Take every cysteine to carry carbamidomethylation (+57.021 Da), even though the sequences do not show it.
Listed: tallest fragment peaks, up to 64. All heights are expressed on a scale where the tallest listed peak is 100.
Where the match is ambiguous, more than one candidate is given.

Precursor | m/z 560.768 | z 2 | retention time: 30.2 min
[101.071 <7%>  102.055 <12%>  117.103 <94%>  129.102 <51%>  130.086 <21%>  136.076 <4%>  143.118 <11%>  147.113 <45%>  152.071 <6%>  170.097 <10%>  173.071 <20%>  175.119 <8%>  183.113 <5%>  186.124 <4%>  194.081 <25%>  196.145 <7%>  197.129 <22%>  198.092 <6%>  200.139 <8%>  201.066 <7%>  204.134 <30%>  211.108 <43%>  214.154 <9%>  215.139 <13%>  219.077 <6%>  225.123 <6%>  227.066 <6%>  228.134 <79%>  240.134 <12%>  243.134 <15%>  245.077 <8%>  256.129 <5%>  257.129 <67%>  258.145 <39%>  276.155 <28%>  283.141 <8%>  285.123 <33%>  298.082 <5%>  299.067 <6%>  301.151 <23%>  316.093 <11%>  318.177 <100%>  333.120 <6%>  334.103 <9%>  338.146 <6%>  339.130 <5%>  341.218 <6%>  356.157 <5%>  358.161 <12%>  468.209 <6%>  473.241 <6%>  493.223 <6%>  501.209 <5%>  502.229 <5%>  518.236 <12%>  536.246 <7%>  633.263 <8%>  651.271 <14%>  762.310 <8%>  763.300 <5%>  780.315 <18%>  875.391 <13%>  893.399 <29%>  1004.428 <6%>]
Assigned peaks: y1 +K 147.113, y2 +G 204.134, y3 +N 318.177, y4 +W[+31.9898] 536.246, y5 +D 651.271, y6 +E 780.315, y7 +L 893.399, b2 +VQ 228.134, b3 +L 341.218, y1-18 129.102, y1-17 130.086, y2-18 186.124, y3-17 301.151, y4-18 518.236, y5-18 633.263, y6-18 762.310, y7-18 875.391, y8-17 1004.428, y8-18(2+) 502.229, b2-17 211.108, a2 200.139, internal-LE-28 215.139, internal-LE-18 225.123, internal-ED-18 227.066, internal-LE 243.134, internal-ED 245.077, internal-W[+31.9898]N 333.120, internal-DW[+31.9898] 334.103, internal-LED 358.161, Imm-Q 101.071, Imm-E 102.055
Interpretation: VQLEDW[+31.9898]NGK 0.90
PTMs: dioxidation on W6; Calculated mass: 1119.5197 Da; Share of listed intensity explained: 56%; Protein: Fibrinogen gamma chain (FGG, F6W2Y1); Order taken from the database: V1-Q2

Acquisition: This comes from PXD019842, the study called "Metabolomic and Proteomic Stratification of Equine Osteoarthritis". The analysed material came from Equus caballus. Proteins were proteolysed with trypsin. Spectra from Q Exactive.